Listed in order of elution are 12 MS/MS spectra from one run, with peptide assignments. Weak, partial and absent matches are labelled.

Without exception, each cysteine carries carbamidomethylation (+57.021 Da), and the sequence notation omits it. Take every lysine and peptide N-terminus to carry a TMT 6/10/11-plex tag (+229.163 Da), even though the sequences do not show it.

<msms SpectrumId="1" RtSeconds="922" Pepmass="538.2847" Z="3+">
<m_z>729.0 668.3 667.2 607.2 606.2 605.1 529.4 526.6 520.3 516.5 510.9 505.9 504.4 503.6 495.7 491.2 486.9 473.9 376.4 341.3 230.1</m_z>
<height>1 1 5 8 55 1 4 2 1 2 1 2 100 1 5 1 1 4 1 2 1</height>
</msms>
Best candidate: NFDPSRPGPPSGR - 65%
Marked peaks: y10^2+ = 504.4, b3 = 606.2, b3 13C = 607.2, y7 = 667.2, b6^2+ = 473.9, y7 13C = 668.3

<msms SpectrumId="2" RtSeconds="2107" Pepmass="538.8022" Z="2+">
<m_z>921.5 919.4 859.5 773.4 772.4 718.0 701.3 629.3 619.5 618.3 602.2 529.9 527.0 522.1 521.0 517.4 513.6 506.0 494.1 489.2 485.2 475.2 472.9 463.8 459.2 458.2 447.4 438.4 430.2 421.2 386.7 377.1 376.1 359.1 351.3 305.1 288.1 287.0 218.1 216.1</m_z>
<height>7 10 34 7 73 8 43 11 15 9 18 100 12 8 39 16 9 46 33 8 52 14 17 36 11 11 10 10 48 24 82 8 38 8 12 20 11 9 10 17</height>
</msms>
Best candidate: MLQVASQA - 98%
Bonds covered: 4 of 7 | From protein: WW domain-binding protein 2 (WBP2, Q969T9)
Marked peaks: precursor-H2O^2+ = 529.9, b5 = 772.4, b4 = 701.3, y4 = 376.1, b6 = 859.5, y3 = 305.1, b3 = 602.2, y5 = 475.2, y3-NH3 = 288.1, y5-NH3 = 458.2, y2 = 218.1, y3-H2O = 287.0, y4-NH3 = 359.1, y4 13C = 377.1, b5 13C = 773.4

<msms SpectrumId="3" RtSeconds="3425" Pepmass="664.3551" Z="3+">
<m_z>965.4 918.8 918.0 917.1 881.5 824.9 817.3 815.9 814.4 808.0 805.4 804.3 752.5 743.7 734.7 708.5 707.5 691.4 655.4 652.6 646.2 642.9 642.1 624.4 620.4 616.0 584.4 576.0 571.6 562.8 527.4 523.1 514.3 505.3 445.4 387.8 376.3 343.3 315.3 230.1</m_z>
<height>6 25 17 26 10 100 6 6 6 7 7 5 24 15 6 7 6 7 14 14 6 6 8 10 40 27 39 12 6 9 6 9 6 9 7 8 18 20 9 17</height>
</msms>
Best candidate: LPSSPVYEDAASFK + a sodium ion in place of a proton (+21.982 Da) (site open) - 40%
Marked peaks: y13^2+ = 824.9, b9^2+ = 620.4, y5 = 752.5, b1 = 343.3, y1 = 376.3, a1 = 315.3, y2-H2O = 505.3, b11^2+ = 691.4, y6^2+ = 445.4, y13-H2O^2+ = 815.9, b3 = 527.4

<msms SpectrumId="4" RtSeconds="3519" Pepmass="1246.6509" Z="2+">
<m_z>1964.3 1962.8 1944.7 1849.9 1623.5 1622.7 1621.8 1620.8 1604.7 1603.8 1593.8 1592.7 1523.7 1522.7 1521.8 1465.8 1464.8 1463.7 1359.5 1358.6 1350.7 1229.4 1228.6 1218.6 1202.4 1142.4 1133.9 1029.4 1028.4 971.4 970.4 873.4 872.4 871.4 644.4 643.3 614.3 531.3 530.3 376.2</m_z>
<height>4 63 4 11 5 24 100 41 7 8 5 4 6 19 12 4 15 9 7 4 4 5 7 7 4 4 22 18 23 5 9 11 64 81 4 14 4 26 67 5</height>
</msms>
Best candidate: SSPLGQNDNSEYVPMLPGK as its M+1 isotope - 80%; alternatively SSPLGQN(+0.98)DNSEYVPMLPGK - 5%; alternatively SSPLGQNDN(+0.98)SEYVPMLPGK - 5%
Either deamidation, or the instrument picked a heavier isotope.
From protein: Insulin receptor substrate 4 (IRS4, O14654)
Marked peaks (first sequence): y6 = 871.4, y3 = 530.3, b13 = 1620.8, y3 13C = 531.3, b8 = 1028.4, y8 = 1133.9, b8 13C = 1029.4, y4 = 643.3, b12 = 1521.8, y11 = 1463.7, y7 = 970.4, b13-NH3 = 1603.8, b13-NH3 13C = 1604.7, y7 13C = 971.4, b11 = 1358.6, b9 = 1142.4, b16-NH3 = 1944.7, y4 13C = 644.4, b4 = 614.3, a13 = 1592.7

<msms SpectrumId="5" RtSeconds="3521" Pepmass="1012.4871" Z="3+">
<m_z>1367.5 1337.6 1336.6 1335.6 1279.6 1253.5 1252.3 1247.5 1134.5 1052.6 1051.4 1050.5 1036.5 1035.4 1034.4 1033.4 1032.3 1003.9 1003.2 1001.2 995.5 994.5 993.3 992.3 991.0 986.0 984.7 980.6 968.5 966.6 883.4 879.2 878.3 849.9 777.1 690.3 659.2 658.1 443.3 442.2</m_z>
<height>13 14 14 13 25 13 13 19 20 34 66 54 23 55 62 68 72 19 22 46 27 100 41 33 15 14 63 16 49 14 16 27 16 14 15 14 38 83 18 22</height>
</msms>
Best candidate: TPPPPAM(+15.99)IPMGPAYN(+0.98)GYPGGYPGDVDR as its M+2 isotope - 70%
Marked peaks: y6 = 658.1, y10 = 1032.3, b8 = 1050.5, b17^2+ = 1001.2, y6 13C = 659.2, y19^2+ = 992.3, y8 = 878.3, y16^2+ = 849.9, b11 13C = 1336.6, y12 = 1252.3, y12 13C = 1253.5, b11 = 1335.6, y13 = 1367.5

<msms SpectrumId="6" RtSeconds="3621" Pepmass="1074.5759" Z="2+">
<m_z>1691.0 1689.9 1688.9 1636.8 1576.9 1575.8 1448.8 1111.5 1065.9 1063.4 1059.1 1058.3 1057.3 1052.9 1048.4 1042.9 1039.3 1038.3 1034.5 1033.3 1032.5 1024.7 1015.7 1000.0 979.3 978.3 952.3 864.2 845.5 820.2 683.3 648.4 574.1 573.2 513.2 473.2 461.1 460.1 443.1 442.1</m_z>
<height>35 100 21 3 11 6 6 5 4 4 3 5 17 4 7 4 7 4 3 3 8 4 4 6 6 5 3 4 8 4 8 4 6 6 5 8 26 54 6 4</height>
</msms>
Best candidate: VLAPASTLQSSYQIPTEN - 60%
Marked peaks: y4 = 460.1, b14 = 1688.9, y6-H2O = 683.3, y5 = 573.2, y4-NH3 = 443.1, b13 = 1575.8, b3 = 513.2, y9 = 1038.3, y7 = 864.2

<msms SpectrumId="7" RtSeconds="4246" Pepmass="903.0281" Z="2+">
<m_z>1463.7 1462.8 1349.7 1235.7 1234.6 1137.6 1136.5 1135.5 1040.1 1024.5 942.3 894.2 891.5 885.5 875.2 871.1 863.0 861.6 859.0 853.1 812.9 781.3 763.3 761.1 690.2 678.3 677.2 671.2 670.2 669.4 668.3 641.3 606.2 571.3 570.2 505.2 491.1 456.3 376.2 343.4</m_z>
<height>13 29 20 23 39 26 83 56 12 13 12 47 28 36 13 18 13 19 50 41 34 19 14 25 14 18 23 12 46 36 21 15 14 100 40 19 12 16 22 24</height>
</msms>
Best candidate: ILN(+0.98)VPQELYEK - 55%; alternatively ILNVPQ(+0.98)ELYEK - 30%
These differ only in where the modification sits.
From protein: Acetyl-CoA carboxylase 1 (ACACA, Q13085)
Marked peaks (first sequence): b3 = 571.3, y7 = 1135.5, precursor-H2O^2+ = 894.2, b4 = 670.2, y8 = 1234.6, y10 = 1462.8, b8 = 1137.6, b1 = 343.4, y8 13C = 1235.7, y1 = 376.2, y3 = 668.3, y9 = 1349.7, y4 = 781.3, y2 = 505.2, b2 = 456.3, b7 = 1024.5, y10 13C = 1463.7, b4 13C = 671.2

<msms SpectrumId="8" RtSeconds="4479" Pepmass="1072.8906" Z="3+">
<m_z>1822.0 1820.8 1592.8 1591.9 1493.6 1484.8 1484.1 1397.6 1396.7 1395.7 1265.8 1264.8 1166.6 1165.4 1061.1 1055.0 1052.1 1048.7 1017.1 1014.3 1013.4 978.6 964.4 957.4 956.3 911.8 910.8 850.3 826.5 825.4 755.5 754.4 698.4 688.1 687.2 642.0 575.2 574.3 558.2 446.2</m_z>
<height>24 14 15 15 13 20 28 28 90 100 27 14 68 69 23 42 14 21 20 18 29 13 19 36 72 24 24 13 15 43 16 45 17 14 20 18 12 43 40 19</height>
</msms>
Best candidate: TVQPVAMGPDGLPVDASSVSNNYIQTLGR as its M+1 isotope - 85%
Bonds covered: 14 of 28 | From protein: Catenin delta-1 (CTNND1, O60716)
Marked peaks: b12 = 1395.7, b12 13C = 1396.7, b7 = 956.3, y10 = 1165.4, b5 = 754.4, b6 = 825.4, y5 = 574.3, b3 = 558.2, b7 13C = 957.4, b8 = 1013.4, b27-H2O^2+ or b27-NH3^2+ = 1484.1, y17^2+ = 910.8, y6 = 687.2, b19-H2O^2+ = 1017.1, y4 = 446.2, y8 = 964.4, b8 13C = 1014.3, b11^2+ = 642.0, b12^2+ = 698.4, b14 = 1591.9, b6 13C = 826.5, b14 13C = 1592.8, y17 = 1820.8, y7 = 850.3, y5 13C = 575.2

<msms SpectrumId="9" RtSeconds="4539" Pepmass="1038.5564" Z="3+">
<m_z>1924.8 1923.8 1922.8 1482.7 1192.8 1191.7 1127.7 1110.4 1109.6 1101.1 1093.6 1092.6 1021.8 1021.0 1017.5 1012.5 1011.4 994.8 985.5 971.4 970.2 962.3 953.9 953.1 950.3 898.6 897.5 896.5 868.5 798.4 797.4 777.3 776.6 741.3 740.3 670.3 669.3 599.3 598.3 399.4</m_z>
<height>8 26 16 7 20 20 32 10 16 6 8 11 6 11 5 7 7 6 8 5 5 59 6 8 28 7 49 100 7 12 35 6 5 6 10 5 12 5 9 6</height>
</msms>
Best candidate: AIAIAAGVPVVPGTDAPITSLHEAHEFSN - 90%
Bonds covered: 10 of 28 | From protein: Pyruvate carboxylase, mitochondrial (PC, P11498)
Marked peaks: b8 = 896.5, y18^2+ = 962.3, b8 13C = 897.5, b7 = 797.4, b11 = 1191.7, y18 = 1922.8, y21^2+ = 1109.6, b7 13C = 798.4, b5 = 669.3, b10 = 1092.6, b6 = 740.3, b4 = 598.3, b10 13C = 1093.6, a8 = 868.5, y19^2+ = 1011.4, b7^2+ = 399.4, b28^3+ = 994.8, y14^2+ = 777.3, b5 13C = 670.3, y8 = 970.2

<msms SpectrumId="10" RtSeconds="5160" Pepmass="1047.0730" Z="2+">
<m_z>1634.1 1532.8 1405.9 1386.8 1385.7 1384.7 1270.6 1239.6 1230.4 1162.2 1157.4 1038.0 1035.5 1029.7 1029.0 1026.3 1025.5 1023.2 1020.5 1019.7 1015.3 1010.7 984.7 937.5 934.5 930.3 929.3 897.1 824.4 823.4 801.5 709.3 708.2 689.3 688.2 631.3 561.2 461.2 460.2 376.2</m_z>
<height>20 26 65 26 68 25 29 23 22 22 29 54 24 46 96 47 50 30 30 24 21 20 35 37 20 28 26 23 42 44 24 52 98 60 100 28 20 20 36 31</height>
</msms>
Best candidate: DDLDLQN(+0.98)LIDFGQK - 60%; alternatively DDLDLQ(+0.98)NLIDFGQK - 20%; alternatively DDLDLQNLIDFGQK as its M+1 isotope - 10%
Either deamidation, or the instrument picked a heavier isotope.
From protein: Tetraspanin-33 (TSPAN33, Q86UF1)
Marked peaks (first sequence): b4 = 688.2, y4 = 708.2, b10 = 1385.7, y10 = 1405.9, precursor-H2O^2+ = 1038.0, y4 13C = 709.3, y5 = 823.4, b2 = 460.2, y1 = 376.2, b9 = 1270.6, b8 = 1157.4, b10 13C = 1386.8, b11 = 1532.8, b6 = 929.3, b5 = 801.5, y3 = 561.2, y12 = 1634.1

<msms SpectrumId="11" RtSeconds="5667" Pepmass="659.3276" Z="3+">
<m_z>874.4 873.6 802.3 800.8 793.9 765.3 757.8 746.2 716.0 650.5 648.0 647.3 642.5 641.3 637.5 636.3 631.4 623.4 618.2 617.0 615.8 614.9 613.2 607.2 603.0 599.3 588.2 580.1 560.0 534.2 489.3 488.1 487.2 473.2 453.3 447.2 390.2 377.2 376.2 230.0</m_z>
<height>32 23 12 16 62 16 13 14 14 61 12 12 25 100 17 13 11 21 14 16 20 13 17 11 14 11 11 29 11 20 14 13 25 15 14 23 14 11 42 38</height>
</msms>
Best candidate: ALLESMVDAAENLCPN - 90%
Bonds covered: 5 of 15 | From protein: F-actin-uncapping protein LRRC16A (CARMIL1, Q5VZK9)
Marked peaks: b13^2+ = 793.9, y2 = 230.0, b6 = 874.4, b9^2+ = 580.1, b10^2+ = 615.8, y6 = 746.2, y3 = 390.2

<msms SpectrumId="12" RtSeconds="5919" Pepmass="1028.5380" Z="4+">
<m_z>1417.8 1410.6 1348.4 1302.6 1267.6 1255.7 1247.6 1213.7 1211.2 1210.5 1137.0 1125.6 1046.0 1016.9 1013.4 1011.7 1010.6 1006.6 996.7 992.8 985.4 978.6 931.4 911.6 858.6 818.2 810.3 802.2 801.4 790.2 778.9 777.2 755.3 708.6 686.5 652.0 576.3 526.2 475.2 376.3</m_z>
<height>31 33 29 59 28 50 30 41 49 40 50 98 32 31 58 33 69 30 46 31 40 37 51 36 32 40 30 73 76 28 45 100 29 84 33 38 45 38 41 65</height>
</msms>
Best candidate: CVAGCPGLEELYLESN(+0.98)NIFISERPTDVLQTVK - 30%; alternatively CVAGCPGLEELYLESNN(+0.98)IFISERPTDVLQTVK - 25%; alternatively CVAGCPGLEELYLESNNIFISERPTDVLQTVK as its M+1 isotope - 15%; alternatively CVAGCPGLEELYLESNNIFISERPTDVLQ(+0.98)TVK - 10%
Marked peaks (first sequence): b18^2+ = 1125.6, y1 = 376.3, b10 = 1302.6, b7 or y14^2+ = 931.4, b20^2+ = 1255.7, y3 = 576.3, y2 = 475.2, y19^2+ = 1210.5, y21^2+ = 1348.4, b12^2+ = 790.2, y20^2+ = 1267.6

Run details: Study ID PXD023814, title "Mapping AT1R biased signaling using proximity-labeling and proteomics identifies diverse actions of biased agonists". Biological source: Homo sapiens. Sample details: material: cells (streptavidin-enriched proximity-labeled proteins); genotype: doxycycline-inducible AT1R-APEX overexpression; extract: biotin-streptavidin enrichment; method: TMT multiplexed labeling, Orbitrap. Digested with trypsin. Fragmentation was done with CID. Low-resolution MS/MS; allow 0.5 m/z on fragment masses.